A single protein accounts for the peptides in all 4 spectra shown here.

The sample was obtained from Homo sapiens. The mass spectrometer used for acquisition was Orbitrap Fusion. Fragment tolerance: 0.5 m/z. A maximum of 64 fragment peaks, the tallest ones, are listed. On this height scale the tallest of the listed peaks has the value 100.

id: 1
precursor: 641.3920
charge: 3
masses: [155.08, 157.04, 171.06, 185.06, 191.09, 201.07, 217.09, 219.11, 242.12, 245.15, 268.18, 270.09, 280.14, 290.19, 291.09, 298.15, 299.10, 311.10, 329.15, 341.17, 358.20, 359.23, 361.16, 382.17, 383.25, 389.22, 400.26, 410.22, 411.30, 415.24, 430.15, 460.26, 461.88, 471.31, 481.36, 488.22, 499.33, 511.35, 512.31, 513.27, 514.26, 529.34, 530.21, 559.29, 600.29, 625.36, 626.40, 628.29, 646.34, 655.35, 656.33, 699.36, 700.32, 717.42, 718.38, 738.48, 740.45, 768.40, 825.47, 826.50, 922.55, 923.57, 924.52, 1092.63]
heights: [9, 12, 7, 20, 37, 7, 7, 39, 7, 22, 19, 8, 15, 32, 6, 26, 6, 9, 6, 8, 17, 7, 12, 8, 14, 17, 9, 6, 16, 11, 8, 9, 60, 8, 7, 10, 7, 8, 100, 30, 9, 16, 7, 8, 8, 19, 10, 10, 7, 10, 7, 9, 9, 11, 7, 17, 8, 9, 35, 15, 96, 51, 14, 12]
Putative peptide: AFAVVASALGIPSLLPFLK[+8.0142] (prob. 99%)
Ion assignments: 512.31: y4+, 922.55: y8+, 461.88: y8++, 923.57: y8+ iso1, 219.11: b2+, 191.09: a2+, 825.47: y7+, 290.19: b3+, 513.27: y4+ iso1, 268.18: y2+, 625.36: y5+, 389.22: b4+, 738.48: y6+, 280.14: b6++, 826.50: y7+ iso1, 361.16: a4+, 1092.63: y10+, 415.24: y3+, 717.42: b8+, 628.29: b7-H2O+, 626.40: y5+ iso1, 488.22: b5+, 460.26: a5+, 699.36: b8-H2O+, 155.08: y1+, 559.29: b6+, 201.07: b2-H2O+, 646.34: b7+, 718.38: b8+ iso1

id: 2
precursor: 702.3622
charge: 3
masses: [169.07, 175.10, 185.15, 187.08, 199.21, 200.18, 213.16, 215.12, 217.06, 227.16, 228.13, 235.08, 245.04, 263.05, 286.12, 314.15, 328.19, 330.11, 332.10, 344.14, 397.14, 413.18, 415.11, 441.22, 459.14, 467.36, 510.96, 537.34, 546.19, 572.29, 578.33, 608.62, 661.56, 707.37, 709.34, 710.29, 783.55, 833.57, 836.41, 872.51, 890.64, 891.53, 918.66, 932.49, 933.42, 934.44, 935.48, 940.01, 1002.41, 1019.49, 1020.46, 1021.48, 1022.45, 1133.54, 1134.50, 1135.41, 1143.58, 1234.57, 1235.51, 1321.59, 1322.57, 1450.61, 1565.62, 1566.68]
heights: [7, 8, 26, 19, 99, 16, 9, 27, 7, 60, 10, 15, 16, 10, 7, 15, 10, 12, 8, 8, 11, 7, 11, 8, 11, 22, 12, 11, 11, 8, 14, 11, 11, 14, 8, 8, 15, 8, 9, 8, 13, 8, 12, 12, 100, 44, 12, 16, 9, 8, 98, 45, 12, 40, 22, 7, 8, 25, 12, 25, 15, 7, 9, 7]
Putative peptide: LLVDVDESTLSPEEQK[+8.0142]ER[+10.0083] (prob. 99%)
Ion assignments: 933.42: y7+, 199.21: a2+, 1020.46: y8+, 227.16: b2+, 1021.48: y8+ iso1, 934.44: y7+ iso1, 1133.54: y9+, 185.15: y1+, 1234.57: y10+, 1321.59: y11+, 1134.50: y9+ iso1, 467.36: y7++, 940.01: y16++, 314.15: y2+, 783.55: y13++, 1322.57: y11+ iso1, 707.37: y5+, 578.33: y4+, 890.64: y15++, 1235.51: y10+ iso1, 510.96: y8++, 661.56: y11++, 328.19: b6++, 1565.62: y13+, 836.41: y6+, 1002.41: y8-H2O+, 441.22: b4+, 413.18: a4+, 1450.61: y12+, 1566.68: y13+ iso1

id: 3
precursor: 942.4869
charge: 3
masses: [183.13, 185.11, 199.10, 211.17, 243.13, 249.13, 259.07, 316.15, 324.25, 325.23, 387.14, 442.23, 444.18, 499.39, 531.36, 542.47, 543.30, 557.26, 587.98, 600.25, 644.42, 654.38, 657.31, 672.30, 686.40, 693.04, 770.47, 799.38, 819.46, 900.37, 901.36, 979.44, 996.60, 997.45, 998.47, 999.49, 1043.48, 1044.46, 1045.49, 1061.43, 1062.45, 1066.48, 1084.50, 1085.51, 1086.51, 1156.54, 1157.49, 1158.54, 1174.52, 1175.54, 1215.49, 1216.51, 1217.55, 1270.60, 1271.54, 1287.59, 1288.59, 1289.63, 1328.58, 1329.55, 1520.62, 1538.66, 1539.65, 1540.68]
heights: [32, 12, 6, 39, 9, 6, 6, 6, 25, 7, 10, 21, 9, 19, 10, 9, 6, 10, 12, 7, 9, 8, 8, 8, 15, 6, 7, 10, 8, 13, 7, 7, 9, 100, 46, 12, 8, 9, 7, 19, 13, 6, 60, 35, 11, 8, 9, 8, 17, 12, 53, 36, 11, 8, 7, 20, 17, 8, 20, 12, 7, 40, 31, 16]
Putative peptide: EFGAGPLFNQILPLLMSPTLEDQER[+10.0083] (prob. 99%)
Ion assignments: 997.45: y8+, 1084.50: y9+, 1215.49: y10+, 998.47: y8+ iso1, 1538.66: y13+, 1216.51: y10+ iso1, 1085.51: y9+ iso1, 1539.65: y13+ iso1, 442.23: y3+, 1287.59: b12+, 1328.58: y11+, 1061.43: b10+, 499.39: y8++, 1174.52: b11+, 1288.59: b12+ iso1, 686.40: y5+, 900.37: y7+, 1062.45: b10+ iso1, 1329.55: y11+ iso1, 1175.54: b11+ iso1, 185.11: y1+, 587.98: b11++, 799.38: y6+, 557.26: y4+, 531.36: b10++, 387.14: b4-H2O+, 1044.46: b10-NH3+, 644.42: b12++, 1157.49: b11-NH3+, 444.18: b5-H2O+, 1270.60: b12-NH3+, 1043.48: b10-H2O+, 819.46: b8+, 672.30: b7+, 1158.54: b11-NH3+ iso1, 1156.54: b11-H2O+, 901.36: y7+ iso1, 979.44: y8-H2O+, 1520.62: y13-H2O+, 1045.49: b10-NH3+ iso1, 1271.54: b12-NH3+ iso1, 316.15: b3-H2O+, 249.13: a2+, 259.07: b2-H2O+, 693.04: b13++, 1066.48: y9-H2O+

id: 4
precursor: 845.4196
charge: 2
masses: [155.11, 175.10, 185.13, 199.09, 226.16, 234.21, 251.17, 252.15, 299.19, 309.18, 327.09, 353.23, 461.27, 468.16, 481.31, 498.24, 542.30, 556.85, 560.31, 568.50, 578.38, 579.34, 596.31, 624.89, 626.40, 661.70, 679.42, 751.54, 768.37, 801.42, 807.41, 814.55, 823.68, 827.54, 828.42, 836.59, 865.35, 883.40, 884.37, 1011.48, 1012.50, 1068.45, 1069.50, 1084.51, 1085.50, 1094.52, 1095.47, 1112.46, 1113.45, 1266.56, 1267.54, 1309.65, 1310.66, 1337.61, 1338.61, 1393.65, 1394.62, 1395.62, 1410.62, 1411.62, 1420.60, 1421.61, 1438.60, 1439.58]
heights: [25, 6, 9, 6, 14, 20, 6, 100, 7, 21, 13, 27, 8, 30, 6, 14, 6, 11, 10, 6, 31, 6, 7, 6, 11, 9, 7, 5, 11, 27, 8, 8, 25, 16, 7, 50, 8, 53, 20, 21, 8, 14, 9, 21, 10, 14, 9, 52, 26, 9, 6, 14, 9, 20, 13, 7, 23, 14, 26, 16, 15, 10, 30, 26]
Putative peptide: R[+10.0083]WDQTADQTPGATPK[+8.0142] (prob. 99%)
Ion assignments: 252.15: y2+, 883.40: b7+, 1112.46: b9+, 836.59: p-H2O++, 578.38: y6+, 1438.60: b13+, 468.16: b3+, 353.23: y3+ or b2+, 1410.62: a13+, 1113.45: b9+ iso1, 1439.58: b13+ iso1, 155.11: y1+, 1084.51: a9+, 1011.48: b8+, 234.21: y2-H2O+, 1337.61: y13+ or b12+, 884.37: b7+ iso1, 1420.60: b13-H2O+, 1309.65: a12+, 1094.52: y11+ or b9-H2O+, 556.85: b9++, 768.37: b6+, 560.31: y6-H2O+, 1266.56: b11+, 865.35: b7-H2O+, 1012.50: b8+ iso1, 807.41: y8+, 679.42: y7+, 596.31: b4+, 1267.54: b11+ iso1, 481.31: y5+

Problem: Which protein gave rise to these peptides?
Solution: Splicing factor 3B subunit 1 (SF3B1, O75533).

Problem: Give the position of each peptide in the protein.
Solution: RWDQTADQTPGATPK (199-213), LLVDVDESTLSPEEQKER (478-495), EFGAGPLFNQILPLLMSPTLEDQER (525-549), AFAVVASALGIPSLLPFLK (631-649).

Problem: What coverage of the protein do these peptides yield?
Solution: 6%, that is 77 of 1304 residues.